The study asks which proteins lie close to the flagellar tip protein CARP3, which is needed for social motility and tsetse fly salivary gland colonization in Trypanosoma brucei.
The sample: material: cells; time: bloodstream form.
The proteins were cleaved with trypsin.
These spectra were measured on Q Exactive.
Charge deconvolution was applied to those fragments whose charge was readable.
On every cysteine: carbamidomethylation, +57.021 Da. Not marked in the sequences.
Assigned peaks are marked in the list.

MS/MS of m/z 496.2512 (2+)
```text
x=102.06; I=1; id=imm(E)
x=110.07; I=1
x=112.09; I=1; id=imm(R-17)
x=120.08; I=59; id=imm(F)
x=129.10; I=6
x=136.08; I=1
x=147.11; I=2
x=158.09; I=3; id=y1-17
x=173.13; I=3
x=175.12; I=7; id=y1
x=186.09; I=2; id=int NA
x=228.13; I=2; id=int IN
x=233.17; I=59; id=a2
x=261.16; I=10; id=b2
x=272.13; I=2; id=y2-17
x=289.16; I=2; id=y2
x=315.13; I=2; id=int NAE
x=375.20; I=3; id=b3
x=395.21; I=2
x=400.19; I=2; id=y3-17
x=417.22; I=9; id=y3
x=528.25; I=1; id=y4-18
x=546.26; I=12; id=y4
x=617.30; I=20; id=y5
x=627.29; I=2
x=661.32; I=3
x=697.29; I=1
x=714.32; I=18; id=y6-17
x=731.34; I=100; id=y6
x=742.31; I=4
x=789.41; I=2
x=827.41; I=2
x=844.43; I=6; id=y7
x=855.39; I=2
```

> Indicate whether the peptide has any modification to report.
No, none.

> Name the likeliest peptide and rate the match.
FINAEQNR, 99%

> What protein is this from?
Nodulin-like domain-containing protein (Tb03.26J7.160, Q580N1), residues 553 to 560; number of other genes with the same peptide: 4.

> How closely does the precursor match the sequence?
Using the theoretical m/z of 496.2514, one obtains an error of -0.4 ppm.

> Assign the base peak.
The peak at m/z 731.34 is the ion y6, which here means the last 6 residues (NAEQNR), charge 1+.